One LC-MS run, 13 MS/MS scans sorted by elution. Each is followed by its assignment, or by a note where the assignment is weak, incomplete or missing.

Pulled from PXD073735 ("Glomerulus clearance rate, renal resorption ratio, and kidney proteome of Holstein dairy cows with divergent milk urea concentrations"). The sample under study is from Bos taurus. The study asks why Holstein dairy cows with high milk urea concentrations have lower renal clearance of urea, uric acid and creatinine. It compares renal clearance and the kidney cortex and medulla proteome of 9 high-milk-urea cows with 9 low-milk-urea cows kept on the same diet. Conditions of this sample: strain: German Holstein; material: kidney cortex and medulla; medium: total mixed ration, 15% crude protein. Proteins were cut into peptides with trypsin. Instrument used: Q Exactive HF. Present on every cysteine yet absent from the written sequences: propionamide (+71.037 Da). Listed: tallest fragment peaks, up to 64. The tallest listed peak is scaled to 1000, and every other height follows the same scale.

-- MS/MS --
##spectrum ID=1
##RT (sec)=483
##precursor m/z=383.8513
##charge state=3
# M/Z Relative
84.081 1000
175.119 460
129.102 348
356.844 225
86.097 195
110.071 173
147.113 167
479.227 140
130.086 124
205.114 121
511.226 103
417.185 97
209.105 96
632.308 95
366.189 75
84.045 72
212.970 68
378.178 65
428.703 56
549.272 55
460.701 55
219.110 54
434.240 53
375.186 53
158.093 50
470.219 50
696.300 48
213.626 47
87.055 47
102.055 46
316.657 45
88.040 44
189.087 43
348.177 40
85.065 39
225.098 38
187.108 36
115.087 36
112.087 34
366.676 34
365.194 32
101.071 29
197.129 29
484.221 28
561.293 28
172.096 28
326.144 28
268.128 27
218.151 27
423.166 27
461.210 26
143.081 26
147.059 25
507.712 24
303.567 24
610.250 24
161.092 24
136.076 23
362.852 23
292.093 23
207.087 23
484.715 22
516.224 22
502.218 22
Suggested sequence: KTSHM(+15.99)DCIK, 99%
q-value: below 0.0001 | Taxon: Bos taurus
Fragment ions:
* 84.081 = immonium K-NH3
* 86.097 = immonium L/I
* 88.040 = immonium D
* 110.071 = immonium H
* 129.102 = y1-H2O
* 130.086 = y1-NH3
* 147.113 = y1
* 219.110 = b4-NH3²⁺
* 326.144 = internal TSH
* 378.178 = prec-NH3³⁺
* 417.185 = y6²⁺
* 428.703 = y7-CH4SO²⁺
* 434.240 = y3
* 460.701 = y7²⁺
* 479.227 = y8-CH4SO²⁺
* 502.218 = b8²⁺
* 511.226 = y8²⁺
* 549.272 = y4
* 632.308 = y5-CH4SO
* 696.300 = y5

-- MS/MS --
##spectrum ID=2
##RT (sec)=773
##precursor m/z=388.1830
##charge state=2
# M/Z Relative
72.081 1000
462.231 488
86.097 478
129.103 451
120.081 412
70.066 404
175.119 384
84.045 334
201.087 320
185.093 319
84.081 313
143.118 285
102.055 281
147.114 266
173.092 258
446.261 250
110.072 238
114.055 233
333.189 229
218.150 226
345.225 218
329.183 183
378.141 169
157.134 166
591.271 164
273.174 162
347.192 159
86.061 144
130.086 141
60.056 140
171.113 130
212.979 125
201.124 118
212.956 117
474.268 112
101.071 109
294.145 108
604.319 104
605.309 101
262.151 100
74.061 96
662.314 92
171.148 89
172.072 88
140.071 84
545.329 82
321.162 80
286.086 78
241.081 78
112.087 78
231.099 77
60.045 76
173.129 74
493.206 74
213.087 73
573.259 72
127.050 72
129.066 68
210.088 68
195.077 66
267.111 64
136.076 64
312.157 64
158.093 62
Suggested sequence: (+42.01)-AAEEASR, 99%
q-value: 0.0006 | Taxon: Bos taurus
Fragment ions:
* 60.045 = immonium S
* 84.045 = immonium E-H2O
* 86.061 = a1
* 102.055 = immonium E
* 112.087 = immonium R-NH3
* 114.055 = b1
* 158.093 = y1-NH3
* 175.119 = y1
* 185.093 = b2
* 262.151 = y2
* 333.189 = y3
* 462.231 = y4
* 573.259 = y5-H2O
* 591.271 = y5
* 662.314 = y6

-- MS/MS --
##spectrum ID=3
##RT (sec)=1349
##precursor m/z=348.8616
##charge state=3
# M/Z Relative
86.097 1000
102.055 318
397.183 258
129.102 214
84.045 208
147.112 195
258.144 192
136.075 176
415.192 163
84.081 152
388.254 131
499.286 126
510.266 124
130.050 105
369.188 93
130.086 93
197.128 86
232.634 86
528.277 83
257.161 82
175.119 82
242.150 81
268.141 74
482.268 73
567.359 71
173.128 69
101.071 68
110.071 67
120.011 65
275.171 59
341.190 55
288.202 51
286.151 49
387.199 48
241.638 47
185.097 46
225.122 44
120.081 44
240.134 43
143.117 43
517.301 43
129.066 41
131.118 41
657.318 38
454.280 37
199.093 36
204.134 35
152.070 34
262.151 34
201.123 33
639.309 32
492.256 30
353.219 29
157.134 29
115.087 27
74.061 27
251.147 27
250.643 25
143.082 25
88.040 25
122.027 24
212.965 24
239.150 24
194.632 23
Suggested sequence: ERELELQK, 99%
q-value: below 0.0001 | Taxon: Bos taurus
Fragment ions:
* 74.061 = y1²⁺
* 84.045 = immonium E-H2O
* 84.081 = immonium K-NH3
* 86.097 = immonium L/I
* 101.071 = immonium Q
* 102.055 = a1
* 129.102 = y1-H2O
* 130.086 = y1-NH3
* 147.112 = y1
* 194.632 = y3²⁺
* 199.093 = b3-H2O²⁺
* 242.150 = internal LQ
* 257.161 = y2-H2O
* 258.144 = y2-NH3
* 268.141 = b2-H2O
* 275.171 = y2
* 286.151 = b2
* 387.199 = a3
* 388.254 = y3
* 397.183 = b3-H2O
* 415.192 = b3
* 499.286 = y4-H2O
* 510.266 = b4-H2O
* 517.301 = y4
* 528.277 = b4
* 639.309 = b5-H2O
* 657.318 = b5

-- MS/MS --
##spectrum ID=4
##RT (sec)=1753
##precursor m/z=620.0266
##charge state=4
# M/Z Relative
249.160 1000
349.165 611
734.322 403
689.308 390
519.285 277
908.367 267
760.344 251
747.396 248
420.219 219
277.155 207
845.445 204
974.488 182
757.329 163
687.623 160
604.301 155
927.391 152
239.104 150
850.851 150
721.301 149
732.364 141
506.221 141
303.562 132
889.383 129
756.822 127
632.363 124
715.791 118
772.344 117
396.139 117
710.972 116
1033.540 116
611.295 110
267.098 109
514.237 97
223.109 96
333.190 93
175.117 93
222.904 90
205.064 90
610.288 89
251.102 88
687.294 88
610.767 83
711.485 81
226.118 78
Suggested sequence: YLAADKDGNVTCEHEAPGADCR, 90%
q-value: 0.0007 | Taxon: Bos taurus
Fragment ions:
* 175.117 = y1
* 226.118 = internal APG
* 249.160 = a2
* 277.155 = b2
* 349.165 = y2
* 689.308 = y6
* 715.791 = y12²⁺
* 734.322 = y20³⁺
* 756.822 = y13-NH3²⁺
* 757.329 = y13-NH3²⁺ isotope
* 760.344 = y7
* 850.851 = y15²⁺
* 889.383 = y8
* 908.367 = y16²⁺

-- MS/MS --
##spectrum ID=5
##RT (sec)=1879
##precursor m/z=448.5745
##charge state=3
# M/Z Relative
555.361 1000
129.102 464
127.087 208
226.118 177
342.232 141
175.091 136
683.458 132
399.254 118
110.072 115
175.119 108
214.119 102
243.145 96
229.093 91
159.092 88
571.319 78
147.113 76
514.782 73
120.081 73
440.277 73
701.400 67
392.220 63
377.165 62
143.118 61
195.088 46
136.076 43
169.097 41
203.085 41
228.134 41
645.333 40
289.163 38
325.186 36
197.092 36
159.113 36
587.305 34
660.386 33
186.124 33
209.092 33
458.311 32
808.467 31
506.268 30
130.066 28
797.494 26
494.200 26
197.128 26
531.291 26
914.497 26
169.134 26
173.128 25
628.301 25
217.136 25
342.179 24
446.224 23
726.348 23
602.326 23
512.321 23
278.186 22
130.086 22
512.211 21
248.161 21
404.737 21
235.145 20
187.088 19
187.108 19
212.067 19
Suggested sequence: AMLNNVVRPSDK, 90%
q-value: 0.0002 | Taxon: Bos taurus
Fragment ions:
* 129.102 = y1-H2O
* 130.086 = y1-NH3
* 147.113 = y1
* 175.091 = y3²⁺
* 203.085 = b2
* 392.220 = y7-NH3²⁺
* 446.224 = y4
* 506.268 = y9-NH3²⁺
* 514.782 = y9²⁺
* 571.319 = y10²⁺
* 602.326 = y5
* 701.400 = y6
* 914.497 = y8

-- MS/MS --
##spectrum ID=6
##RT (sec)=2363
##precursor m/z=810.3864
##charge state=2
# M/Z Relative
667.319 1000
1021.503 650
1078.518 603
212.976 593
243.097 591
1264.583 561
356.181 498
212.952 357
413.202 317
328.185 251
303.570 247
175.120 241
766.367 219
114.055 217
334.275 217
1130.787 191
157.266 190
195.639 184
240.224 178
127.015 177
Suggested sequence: (+42.01)-AEIGEGPGTVPEHER, 99%
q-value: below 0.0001 | Taxon: Bos taurus
Fragment ions:
* 114.055 = b1
* 175.120 = y1
* 243.097 = b2
* 328.185 = a3
* 356.181 = b3
* 413.202 = b4
* 667.319 = y5
* 1021.503 = y9
* 1078.518 = y10
* 1264.583 = y12

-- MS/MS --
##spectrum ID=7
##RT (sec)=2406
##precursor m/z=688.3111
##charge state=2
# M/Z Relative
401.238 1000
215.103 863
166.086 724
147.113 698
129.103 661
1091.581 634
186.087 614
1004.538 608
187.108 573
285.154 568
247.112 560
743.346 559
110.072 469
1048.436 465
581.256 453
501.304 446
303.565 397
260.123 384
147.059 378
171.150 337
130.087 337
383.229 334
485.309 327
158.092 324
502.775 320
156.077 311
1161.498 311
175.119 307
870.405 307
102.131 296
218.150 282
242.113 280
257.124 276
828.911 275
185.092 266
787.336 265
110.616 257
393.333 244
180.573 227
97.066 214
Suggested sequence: DVLCMGHAEMAK, 90%
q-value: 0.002 | Taxon: Bos taurus
Fragment ions:
* 110.072 = immonium H
* 129.103 = y1-H2O
* 130.087 = y1-NH3
* 147.113 = y1
* 187.108 = a2
* 215.103 = b2
* 218.150 = y2
* 581.256 = y10²⁺
* 743.346 = y7
* 1048.436 = y9
* 1161.498 = y10

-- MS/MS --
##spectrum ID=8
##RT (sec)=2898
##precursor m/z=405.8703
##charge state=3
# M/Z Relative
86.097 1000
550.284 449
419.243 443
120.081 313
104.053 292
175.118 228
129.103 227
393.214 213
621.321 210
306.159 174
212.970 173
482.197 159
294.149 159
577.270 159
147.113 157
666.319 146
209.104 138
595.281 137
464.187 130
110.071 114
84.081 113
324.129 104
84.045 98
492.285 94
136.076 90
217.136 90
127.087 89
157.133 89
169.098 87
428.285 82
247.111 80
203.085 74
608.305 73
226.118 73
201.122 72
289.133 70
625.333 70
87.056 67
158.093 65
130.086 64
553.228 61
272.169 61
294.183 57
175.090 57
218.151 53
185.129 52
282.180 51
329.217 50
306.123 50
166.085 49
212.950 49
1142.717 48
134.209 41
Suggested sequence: AHDASLAMLMR, 99%
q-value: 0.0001 | Taxon: Bos taurus
Fragment ions:
* 86.097 = immonium L/I
* 104.053 = immonium M
* 110.071 = immonium H
* 157.133 = internal LA-CO
* 158.093 = y1-NH3
* 175.090 = internal AM-CO
* 175.118 = y1
* 185.129 = internal LA
* 201.122 = internal SL
* 203.085 = internal AM
* 209.104 = b2
* 289.133 = y2-NH3
* 306.123 = b3-H2O
* 306.159 = y2
* 324.129 = b3
* 419.243 = y3
* 464.187 = b5-H2O
* 482.197 = b5
* 550.284 = y4
* 577.270 = b6-H2O
* 595.281 = b6
* 608.305 = prec²⁺
* 621.321 = y5
* 666.319 = b7

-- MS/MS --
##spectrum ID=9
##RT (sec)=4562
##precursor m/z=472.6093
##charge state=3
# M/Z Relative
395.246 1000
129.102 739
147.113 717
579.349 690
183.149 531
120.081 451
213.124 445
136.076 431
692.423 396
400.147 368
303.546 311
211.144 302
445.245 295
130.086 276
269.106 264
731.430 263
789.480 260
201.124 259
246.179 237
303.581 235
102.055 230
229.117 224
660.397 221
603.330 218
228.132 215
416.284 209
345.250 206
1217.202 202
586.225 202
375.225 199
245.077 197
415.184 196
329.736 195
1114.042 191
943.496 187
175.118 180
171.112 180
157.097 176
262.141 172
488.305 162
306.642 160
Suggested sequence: LDELGVPLYAVVK, 99%
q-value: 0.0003 | Taxon: Bos taurus
Fragment ions:
* 102.055 = immonium E
* 129.102 = y1-H2O
* 130.086 = y1-NH3
* 136.076 = immonium Y
* 147.113 = y1
* 201.124 = a2
* 229.117 = b2
* 246.179 = y2
* 345.250 = y3
* 395.246 = y7²⁺
* 415.184 = internal DELG
* 416.284 = y4
* 445.245 = internal PLYA
* 579.349 = y5
* 692.423 = y6
* 789.480 = y7
Likely co-fragmented peptide: MHMWVEDILDK (3+), giving y2 262.141, b2 269.106, y3 375.225, b3 400.147, y4 488.305, b4 586.225, y5 603.330

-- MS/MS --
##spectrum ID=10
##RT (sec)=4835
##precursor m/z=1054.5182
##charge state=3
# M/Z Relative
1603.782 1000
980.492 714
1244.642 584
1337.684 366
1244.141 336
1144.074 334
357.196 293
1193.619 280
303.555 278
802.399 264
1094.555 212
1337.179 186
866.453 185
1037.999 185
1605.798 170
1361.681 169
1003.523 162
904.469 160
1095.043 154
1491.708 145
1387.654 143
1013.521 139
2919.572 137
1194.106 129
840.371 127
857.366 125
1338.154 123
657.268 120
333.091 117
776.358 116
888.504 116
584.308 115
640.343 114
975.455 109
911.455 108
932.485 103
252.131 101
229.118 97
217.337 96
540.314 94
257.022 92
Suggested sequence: ADSNTWTVVLDPMKPGGPYEVMAQQTLGR, 90%
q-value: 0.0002 | Taxon: Bos taurus
Fragment ions:
* 229.118 = internal LD
* 357.196 = internal PMK
* 657.268 = b6-H2O
* 802.399 = y15²⁺
* 857.366 = b8-H2O
* 866.453 = y16²⁺
* 904.469 = y8
* 980.492 = y18²⁺
* 1003.523 = y9
* 1037.999 = y19²⁺
* 1094.555 = y20²⁺
* 1144.074 = y21²⁺
* 1193.619 = y22²⁺
* 1244.141 = y23²⁺
* 1244.642 = y23²⁺ isotope
* 1337.179 = y24²⁺
* 1337.684 = y24²⁺ isotope
* 1603.782 = y15

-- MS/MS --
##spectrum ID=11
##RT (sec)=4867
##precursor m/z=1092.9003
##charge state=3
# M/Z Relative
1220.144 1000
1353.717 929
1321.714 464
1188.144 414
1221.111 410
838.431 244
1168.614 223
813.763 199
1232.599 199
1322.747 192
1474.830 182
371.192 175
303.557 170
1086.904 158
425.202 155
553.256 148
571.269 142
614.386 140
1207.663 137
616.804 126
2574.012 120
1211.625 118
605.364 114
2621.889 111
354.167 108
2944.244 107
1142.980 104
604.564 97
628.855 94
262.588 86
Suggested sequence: QLEAEPGLPPVQPLFITVDPERDTVAAM(+15.99)AR, 60%
Fragment ions:
* 354.167 = b3-NH3
* 371.192 = b3
* 425.202 = b4-NH3
* 553.256 = b5-H2O
* 571.269 = b5
* 616.804 = y11²⁺
* 838.431 = b8
* 1086.904 = prec-H2O³⁺
* 1188.144 = y22-CH4SO²⁺
* 1211.625 = y22-NH3²⁺
* 1220.144 = y22²⁺
* 1232.599 = y11
* 1321.714 = y25-CH4SO²⁺
* 1353.717 = y25²⁺

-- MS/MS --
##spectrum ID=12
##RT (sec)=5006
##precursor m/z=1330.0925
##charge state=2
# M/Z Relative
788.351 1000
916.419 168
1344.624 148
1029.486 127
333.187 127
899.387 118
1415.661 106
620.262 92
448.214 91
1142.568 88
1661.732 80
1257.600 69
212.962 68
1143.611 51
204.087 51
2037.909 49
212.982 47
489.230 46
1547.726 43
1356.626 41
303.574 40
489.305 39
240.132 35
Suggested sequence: MFSSGIDLM(+15.99)DMASDLLQPAGDDSAR, 55%; alternatively M(+15.99)FSSGIDLMDMASDLLQPAGDDSAR, 30%
Taxon: Bos taurus
Fragment ions (best match):
* 333.187 = y3
* 448.214 = y4
* 620.262 = y6
* 788.351 = y8
* 899.387 = y9-NH3
* 916.419 = y9
* 1029.486 = y10
* 1142.568 = y11
* 1257.600 = y12
* 1344.624 = y13
* 1415.661 = y14
* 1661.732 = y16

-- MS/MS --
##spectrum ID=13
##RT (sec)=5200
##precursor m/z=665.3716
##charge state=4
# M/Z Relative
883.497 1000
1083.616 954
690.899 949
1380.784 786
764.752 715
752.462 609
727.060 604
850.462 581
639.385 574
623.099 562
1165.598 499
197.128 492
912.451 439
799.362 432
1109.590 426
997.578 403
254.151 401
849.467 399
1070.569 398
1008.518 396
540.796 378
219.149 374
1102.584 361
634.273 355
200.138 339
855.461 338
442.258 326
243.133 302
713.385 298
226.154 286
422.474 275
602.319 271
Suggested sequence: IGPVLSISHGM(+15.99)GIPSISIMLHELIK, 90%
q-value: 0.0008 | Taxon: Bos taurus
Fragment ions:
* 197.128 = internal PV
* 243.133 = internal EL
* 254.151 = internal GPV
* 442.258 = y7²⁺
* 639.385 = y5
* 690.899 = y12²⁺
* 727.060 = y20³⁺
* 752.462 = y6
* 764.752 = y21³⁺
* 849.467 = y15²⁺
* 883.497 = y7
* 1083.616 = y9
* 1165.598 = b12
* 1380.784 = y12